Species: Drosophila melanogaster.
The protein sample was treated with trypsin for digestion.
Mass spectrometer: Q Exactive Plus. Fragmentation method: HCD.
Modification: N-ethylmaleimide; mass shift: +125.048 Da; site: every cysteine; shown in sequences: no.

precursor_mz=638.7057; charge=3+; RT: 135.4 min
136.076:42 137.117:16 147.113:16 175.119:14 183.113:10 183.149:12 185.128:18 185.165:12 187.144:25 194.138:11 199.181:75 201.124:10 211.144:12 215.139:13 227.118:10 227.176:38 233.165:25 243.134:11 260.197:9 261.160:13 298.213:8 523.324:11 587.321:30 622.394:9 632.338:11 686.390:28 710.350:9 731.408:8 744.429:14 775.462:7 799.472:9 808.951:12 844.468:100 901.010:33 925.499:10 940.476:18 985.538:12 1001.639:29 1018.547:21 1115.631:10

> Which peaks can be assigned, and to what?
136.08: imm(Y), 147.11: y1, 185.13: LA internal, 187.14: y3++, 199.18: a2, 227.18: b2, 260.20: y2, 298.21: b3, 744.43: y13++, 808.95: y14++, 844.47: y15++, 901.01: y16++, 1001.64: y9

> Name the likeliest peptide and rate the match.
ILAEENDKPAILYALLK 99%

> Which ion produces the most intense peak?
The ion y15++ accounts for m/z 844.468: the last 15 residues (AEENDKPAILYALLK), charge 2+.